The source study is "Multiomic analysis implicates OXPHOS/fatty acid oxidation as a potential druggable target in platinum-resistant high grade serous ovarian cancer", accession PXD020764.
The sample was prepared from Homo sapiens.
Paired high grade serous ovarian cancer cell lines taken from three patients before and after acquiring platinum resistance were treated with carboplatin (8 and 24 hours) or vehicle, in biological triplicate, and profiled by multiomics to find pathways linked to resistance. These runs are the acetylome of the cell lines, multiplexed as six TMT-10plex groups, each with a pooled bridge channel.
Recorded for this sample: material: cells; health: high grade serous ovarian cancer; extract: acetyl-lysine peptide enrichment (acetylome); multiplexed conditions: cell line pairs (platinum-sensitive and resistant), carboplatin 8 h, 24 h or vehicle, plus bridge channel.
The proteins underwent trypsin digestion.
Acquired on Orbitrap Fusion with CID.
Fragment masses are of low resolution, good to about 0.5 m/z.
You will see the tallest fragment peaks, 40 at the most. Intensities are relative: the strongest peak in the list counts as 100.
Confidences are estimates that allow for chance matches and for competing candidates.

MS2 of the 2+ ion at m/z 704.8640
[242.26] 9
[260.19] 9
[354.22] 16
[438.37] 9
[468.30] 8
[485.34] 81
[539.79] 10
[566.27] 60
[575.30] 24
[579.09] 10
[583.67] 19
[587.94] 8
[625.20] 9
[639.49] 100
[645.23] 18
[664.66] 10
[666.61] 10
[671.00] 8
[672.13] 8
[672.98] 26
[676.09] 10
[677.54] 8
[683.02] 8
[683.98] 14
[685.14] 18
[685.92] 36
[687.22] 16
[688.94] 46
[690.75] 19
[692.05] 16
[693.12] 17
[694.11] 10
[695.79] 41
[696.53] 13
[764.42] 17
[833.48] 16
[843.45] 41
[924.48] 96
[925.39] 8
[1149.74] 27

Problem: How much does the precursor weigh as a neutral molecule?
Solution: In daltons, 1407.713, from (m/z − 1.00728) × 2.

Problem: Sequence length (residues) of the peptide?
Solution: Its length is 11 residues.

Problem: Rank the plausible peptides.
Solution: [TMT6plex]-HAQPTC[Carbamidomethyl]PGAQL (0.99)

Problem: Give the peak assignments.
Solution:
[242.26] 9 y2-H2O
[260.19] 9 y2
[354.22] 16 unassigned
[438.37] 9 b2
[468.30] 8 y5-NH3
[485.34] 81 y5
[539.79] 10 b8^2
[566.27] 60 b3
[575.30] 24 b9^2
[579.09] 10 unassigned
[583.67] 19 unassigned
[587.94] 8 unassigned
[625.20] 9 unassigned
[639.49] 100 b10^2
[645.23] 18 y6
[664.66] 10 unassigned
[666.61] 10 unassigned
[671.00] 8 unassigned
[672.13] 8 unassigned
[672.98] 26 unassigned
[676.09] 10 unassigned
[677.54] 8 unassigned
[683.02] 8 unassigned
[683.98] 14 unassigned
[685.14] 18 unassigned
[685.92] 36 unassigned
[687.22] 16 unassigned
[688.94] 46 unassigned
[690.75] 19 unassigned
[692.05] 16 unassigned
[693.12] 17 unassigned
[694.11] 10 unassigned
[695.79] 41 prec-H2O^2
[696.53] 13 unassigned
[764.42] 17 b5
[833.48] 16 unassigned
[843.45] 41 y8
[924.48] 96 b6
[925.39] 8 b6+i
[1149.74] 27 unassigned

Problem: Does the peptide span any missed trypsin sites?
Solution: No missed cleavages.